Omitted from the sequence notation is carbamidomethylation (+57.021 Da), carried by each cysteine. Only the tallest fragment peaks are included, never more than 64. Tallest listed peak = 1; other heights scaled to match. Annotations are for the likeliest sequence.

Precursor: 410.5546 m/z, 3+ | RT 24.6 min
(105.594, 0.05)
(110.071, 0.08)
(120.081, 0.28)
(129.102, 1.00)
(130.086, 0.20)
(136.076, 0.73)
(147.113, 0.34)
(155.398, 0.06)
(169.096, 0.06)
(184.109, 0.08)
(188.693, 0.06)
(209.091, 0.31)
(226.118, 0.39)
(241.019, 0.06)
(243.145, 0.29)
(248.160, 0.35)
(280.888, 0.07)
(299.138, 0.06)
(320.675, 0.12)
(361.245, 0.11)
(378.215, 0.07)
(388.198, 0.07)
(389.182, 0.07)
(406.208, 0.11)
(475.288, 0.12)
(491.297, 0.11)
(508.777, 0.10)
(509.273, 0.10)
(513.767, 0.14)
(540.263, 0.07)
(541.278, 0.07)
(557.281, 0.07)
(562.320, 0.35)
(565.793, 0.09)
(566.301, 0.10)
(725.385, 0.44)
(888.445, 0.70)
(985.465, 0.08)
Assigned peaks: y1 +K (147.113) | y2 +T (248.160) | y3 +L (361.245) | y4 +N (475.288) | y5 +S (562.320) | y6 +Y (725.385) | y7 +Y (888.445) | y8(2+) +K (508.777) | y9(2+) +N (565.793) | y1-H2O (129.102) | y1-NH3 (130.086) | y9-NH3(2+) (557.281) | internal NK (243.145) | internal NKY (406.208) | immonium Y (136.076)
Candidates:
1. VNKYYSNLTK (99%)
Calculated monoisotopic mass: 1228.6452 Da | Precursor mass error: -2.6 ppm | Protein match: Eukaryotic elongation factor 2 kinase (EEF2K, O00418) | Organism: Homo sapiens | Observed mass: 1228.642 Da

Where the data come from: The sample was obtained from Homo sapiens. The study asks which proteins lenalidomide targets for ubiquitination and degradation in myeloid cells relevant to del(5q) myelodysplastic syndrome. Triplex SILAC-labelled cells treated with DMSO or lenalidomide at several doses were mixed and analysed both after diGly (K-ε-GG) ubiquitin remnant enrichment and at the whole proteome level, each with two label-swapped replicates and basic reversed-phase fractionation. Sample details: extract: whole proteome; method: triplex SILAC (light/medium/heavy), basic reversed-phase fractionation, Q Exactive; silac mix: light DMSO, medium lenalidomide 1 uM, heavy lenalidomide 10 uM; fraction: 02. Proteins were subjected to digestion with trypsin. Which fragmentation method? HCD.